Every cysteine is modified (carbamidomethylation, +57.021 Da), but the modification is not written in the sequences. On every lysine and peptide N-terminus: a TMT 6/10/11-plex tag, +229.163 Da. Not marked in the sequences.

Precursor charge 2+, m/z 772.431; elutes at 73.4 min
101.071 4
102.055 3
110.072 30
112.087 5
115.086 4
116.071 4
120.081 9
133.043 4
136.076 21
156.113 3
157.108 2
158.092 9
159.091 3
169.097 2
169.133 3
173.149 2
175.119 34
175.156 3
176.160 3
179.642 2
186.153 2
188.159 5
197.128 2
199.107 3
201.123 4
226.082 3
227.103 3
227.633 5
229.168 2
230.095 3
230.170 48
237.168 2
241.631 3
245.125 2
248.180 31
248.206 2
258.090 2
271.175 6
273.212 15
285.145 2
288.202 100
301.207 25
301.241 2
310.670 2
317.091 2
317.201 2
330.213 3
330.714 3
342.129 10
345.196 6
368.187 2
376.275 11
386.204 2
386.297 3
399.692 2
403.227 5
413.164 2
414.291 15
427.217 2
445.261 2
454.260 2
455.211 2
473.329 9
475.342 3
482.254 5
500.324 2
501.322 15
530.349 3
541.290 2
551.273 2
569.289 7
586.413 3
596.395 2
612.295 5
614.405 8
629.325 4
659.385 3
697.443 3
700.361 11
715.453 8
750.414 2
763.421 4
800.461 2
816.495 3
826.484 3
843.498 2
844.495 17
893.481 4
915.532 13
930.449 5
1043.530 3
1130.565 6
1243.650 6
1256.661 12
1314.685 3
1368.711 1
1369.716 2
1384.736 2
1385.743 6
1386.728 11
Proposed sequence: ALSLTEAPEDLR
Certainty: very strong
Calculated monoisotopic mass: 1542.8456 Da; Backbone bonds with an ion: 10 of 11; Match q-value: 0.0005; Cleavage: one end was not made by the enzyme; Order not fixed by the main ion series: P8-E9
Ion assignments:
102.055 imm(E)
112.087 imm(R-17)
157.108 y1-18
158.092 y1-17
169.097 internal AP
175.119 y1
199.107 internal PE-28
201.123 internal LS
227.103 internal PE
230.170 intact tag
271.175 y2-17
273.212 a1
288.202 y2
301.207 b1
342.129 internal PED
386.204 y3-17
386.297 a2
403.227 y3
413.164 internal APED
414.291 b2
455.211 internal PEDL
473.329 a3
501.322 b3
586.413 a4
596.395 b4-18
612.295 y5-17
614.405 b4
629.325 y5
697.443 b5-18
700.361 y6
715.453 b5
763.421 p-18^2
816.495 a6
826.484 b6-18
844.495 b6
915.532 b7
930.449 y8
1043.530 y9
1130.565 y10
1243.650 y11
1256.661 b10

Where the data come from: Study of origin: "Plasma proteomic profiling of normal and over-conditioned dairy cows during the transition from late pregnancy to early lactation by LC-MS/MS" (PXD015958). The sample under study is from Bos taurus. Experimental condition: strain: Holstein; material: blood plasma. The digestion used trypsin. MS instrument: Q Exactive Plus.